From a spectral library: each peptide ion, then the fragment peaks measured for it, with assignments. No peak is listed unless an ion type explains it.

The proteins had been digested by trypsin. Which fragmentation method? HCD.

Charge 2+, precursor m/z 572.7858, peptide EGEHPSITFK
980.4536 (2) [b9-H2O]
851.3906 (4) [b8]
833.3815 (7) [b8-H2O]
829.4602 (2) [y7]
750.3438 (4) [b7]
732.3358 (5) [b7-H2O]
722.3491 (3) [a7]
692.4010 (30) [y6]
674.3915 (2) [y6-H2O]
619.2448 (4) [b6-H2O]
595.3500 (4) [y5]
563.7819 (8) [prec-H2O(2+)]
546.2969 (2) [internal PSITF]
453.1699 (8) [b4]
435.1640 (13) [b4-H2O]
425.1787 (6) [a4]
415.2336 (5) [y7(2+)]
399.2283 (4) [internal PSIT]
395.2299 (7) [y3]
298.1780 (2) [y5(2+)]
294.1830 (10) [y2]
276.1734 (2) [y2-H2O]
267.1086 (3) [internal EH]
239.1145 (4) [internal EH-CO]
235.1197 (9) [internal HP]
207.1256 (3) [internal HP-CO]
201.1242 (4) [internal SI]
187.0713 (3) [b2]
185.0922 (3) [internal PS]
169.0616 (3) [b2-H2O]
147.1134 (31) [y1]
130.0868 (22) [y1-NH3]
129.1028 (41) [y1-H2O]
120.0813 (30) [Imm-F]
110.0717 (100) [Imm-H]
Confidence in the match: confident, 99%